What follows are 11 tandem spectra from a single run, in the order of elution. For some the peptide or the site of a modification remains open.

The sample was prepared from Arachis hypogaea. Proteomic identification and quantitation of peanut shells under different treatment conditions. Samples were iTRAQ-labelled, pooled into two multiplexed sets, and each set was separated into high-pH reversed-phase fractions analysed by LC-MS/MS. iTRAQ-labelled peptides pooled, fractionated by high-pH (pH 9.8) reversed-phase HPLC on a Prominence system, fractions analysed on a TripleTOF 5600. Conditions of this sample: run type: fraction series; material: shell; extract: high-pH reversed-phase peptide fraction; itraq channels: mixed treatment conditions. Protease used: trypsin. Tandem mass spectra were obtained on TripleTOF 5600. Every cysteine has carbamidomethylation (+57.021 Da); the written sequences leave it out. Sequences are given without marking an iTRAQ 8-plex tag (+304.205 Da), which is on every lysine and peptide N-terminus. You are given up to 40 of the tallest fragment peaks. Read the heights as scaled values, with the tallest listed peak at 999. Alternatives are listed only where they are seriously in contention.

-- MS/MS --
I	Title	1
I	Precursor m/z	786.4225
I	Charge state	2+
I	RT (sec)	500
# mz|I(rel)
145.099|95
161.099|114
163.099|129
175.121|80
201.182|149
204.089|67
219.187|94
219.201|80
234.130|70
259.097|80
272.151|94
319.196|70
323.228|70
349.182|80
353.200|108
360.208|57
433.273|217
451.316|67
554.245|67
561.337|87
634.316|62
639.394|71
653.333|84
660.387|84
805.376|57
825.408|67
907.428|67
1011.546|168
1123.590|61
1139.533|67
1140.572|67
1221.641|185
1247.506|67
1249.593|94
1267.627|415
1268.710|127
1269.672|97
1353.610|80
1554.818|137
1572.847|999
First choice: QQVSTAVTYDR
Certainty: 0.80
Other possibilities: -
Assigned peaks: 175.12 -> y1+ | 433.27 -> b1+ | 561.34 -> b2+ | 653.33 -> y5+ | 660.39 -> b3+ | 825.41 -> y7+

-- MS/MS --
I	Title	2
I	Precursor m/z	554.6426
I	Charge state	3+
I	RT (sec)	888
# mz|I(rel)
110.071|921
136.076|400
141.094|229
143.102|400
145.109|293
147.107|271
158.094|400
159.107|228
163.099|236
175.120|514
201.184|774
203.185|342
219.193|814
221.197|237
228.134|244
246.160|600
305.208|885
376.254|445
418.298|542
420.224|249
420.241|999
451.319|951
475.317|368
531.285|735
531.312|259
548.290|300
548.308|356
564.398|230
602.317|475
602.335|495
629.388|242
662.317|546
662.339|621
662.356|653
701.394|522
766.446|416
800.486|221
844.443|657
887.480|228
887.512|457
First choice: DQNISVVAGVEAR
Certainty: 0.99
Other possibilities: -
PTMs: only the fixed ones
Assigned peaks: 158.09 -> y1-NH3+ | 175.12 -> y1+ | 228.13 -> internal-VAG | 246.16 -> y2+ | 420.24 -> b1+ | 531.29 -> y5+ | 548.29 -> b2+ | 602.32 -> y6+ | 662.34 -> b3+ | 701.39 -> y7+ | 844.44 -> b5-H2O+ | 887.48 -> y9+

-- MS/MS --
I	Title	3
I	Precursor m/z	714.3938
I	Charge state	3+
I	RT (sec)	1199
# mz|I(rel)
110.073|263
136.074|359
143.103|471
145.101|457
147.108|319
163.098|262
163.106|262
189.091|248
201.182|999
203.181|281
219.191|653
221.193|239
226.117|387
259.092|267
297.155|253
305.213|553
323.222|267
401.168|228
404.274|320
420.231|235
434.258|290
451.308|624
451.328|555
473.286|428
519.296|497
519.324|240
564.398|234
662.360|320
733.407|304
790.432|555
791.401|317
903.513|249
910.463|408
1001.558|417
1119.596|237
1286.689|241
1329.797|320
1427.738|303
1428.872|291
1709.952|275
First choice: EQPRDRTPPISSLANR
Certainty: 0.45
Other possibilities: -
Assigned peaks: 305.21 -> tag ion | 434.26 -> b1+ | 473.29 -> y4+ | 519.30 -> y10-H2O++ | 733.41 -> y13-NH3++ | 790.43 -> y14++

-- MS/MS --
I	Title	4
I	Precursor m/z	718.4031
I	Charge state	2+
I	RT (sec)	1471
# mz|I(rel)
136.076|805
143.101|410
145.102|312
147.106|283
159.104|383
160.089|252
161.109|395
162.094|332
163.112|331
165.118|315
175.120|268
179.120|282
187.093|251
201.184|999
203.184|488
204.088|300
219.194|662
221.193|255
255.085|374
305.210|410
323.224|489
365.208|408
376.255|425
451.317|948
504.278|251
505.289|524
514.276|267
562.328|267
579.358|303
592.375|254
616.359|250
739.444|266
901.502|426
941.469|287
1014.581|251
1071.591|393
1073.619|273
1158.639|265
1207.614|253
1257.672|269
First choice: not identified

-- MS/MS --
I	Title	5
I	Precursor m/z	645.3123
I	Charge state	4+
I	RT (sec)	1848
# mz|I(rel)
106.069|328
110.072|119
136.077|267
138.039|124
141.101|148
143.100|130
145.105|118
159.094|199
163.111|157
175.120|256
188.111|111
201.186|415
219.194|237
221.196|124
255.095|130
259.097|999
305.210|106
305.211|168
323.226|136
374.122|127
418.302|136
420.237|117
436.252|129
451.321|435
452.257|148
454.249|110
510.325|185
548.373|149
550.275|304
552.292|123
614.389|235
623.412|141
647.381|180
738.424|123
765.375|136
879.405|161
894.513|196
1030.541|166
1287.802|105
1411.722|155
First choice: no confident match

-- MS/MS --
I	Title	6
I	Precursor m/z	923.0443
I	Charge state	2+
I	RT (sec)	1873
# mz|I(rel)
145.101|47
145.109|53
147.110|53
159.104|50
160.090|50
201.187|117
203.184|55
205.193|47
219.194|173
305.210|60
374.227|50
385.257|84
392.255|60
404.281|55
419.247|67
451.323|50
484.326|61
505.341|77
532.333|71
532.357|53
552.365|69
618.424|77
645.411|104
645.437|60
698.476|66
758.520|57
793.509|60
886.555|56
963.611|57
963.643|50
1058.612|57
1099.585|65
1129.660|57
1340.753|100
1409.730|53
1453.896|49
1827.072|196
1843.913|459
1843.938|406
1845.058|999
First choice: SLLQTANDTIVPIR
Certainty: 0.65
Other possibilities: -
Assigned peaks: 385.26 -> y3+ | 484.33 -> y4+ | 618.42 -> b3+ | 1340.75 -> y12+

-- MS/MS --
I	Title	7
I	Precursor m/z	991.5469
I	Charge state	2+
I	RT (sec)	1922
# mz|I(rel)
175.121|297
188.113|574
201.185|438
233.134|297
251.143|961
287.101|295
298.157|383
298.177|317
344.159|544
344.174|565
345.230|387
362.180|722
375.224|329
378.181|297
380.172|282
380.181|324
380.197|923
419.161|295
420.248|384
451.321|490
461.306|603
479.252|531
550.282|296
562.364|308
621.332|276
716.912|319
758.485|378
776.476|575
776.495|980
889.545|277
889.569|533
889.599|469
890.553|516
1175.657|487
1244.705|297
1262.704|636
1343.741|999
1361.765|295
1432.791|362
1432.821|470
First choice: no reliable match

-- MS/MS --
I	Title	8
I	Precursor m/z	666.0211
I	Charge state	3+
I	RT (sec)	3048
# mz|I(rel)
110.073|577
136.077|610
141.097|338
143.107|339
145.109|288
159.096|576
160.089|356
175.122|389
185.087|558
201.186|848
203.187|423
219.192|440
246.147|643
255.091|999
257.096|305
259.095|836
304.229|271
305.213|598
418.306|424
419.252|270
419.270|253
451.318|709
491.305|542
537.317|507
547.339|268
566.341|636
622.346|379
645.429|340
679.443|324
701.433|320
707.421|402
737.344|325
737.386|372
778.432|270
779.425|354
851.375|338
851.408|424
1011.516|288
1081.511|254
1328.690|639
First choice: none found

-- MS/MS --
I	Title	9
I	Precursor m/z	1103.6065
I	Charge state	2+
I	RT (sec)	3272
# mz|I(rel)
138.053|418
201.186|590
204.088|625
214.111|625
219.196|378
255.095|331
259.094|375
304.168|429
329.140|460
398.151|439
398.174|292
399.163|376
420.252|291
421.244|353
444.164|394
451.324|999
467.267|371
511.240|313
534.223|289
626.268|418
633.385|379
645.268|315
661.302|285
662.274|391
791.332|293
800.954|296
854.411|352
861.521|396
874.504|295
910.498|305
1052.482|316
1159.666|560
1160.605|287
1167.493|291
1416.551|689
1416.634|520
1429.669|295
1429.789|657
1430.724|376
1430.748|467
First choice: no peptide assigned

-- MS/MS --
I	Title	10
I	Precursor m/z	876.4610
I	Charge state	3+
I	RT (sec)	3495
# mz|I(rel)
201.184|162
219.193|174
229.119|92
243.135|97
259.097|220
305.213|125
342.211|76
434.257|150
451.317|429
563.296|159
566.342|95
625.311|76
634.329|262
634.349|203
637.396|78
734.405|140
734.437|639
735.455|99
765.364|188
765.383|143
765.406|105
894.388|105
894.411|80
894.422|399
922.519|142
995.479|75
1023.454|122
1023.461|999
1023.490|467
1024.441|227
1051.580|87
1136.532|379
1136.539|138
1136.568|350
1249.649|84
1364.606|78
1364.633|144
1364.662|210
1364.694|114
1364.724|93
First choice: EEAMEELIDVIESTPADK
Certainty: 0.99
Other possibilities: -
PTMs: only the fixed ones
Assigned peaks: 229.12 -> internal-ID | 243.14 -> internal-EL | 305.21 -> tag ion | 434.26 -> b1+ | 451.32 -> y1+ | 563.30 -> b2+ | 566.34 -> y2+ | 634.33 -> b3+ | 734.44 -> y4+ | 765.38 -> b4+ | 894.42 -> b5+ | 922.52 -> y6+ | 1023.46 -> b6+ | 1136.54 -> b7+ | 1249.65 -> b8+ | 1364.66 -> b9+

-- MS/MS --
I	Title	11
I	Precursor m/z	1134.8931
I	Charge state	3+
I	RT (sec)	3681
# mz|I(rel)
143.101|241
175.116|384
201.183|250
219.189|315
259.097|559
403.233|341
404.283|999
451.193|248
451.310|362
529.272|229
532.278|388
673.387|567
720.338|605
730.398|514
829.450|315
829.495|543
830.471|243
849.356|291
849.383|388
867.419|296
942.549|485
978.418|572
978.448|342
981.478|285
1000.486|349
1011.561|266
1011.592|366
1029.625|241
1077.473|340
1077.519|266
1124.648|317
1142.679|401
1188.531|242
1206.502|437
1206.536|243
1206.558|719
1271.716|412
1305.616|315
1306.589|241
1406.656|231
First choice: VGPDGVLSIESSSSFETTVEVEEGMEIDR
Certainty: 0.99
Other possibilities: -
PTMs: only the fixed ones
Assigned peaks: 175.12 -> y1+ | 403.23 -> y3+ | 404.28 -> b1+ | 532.28 -> y4+ | 673.39 -> b4+ | 720.34 -> y6+ | 730.40 -> b5+ | 849.38 -> y7+ | 942.55 -> b7+ | 978.42 -> y8+ | 1011.59 -> b8-H2O+ | 1077.47 -> y9+ | 1124.65 -> b9-H2O+ | 1142.68 -> b9+ | 1188.53 -> y10-H2O+ | 1206.54 -> y10+ | 1271.72 -> b10+ | 1305.62 -> y11+ | 1406.66 -> y12+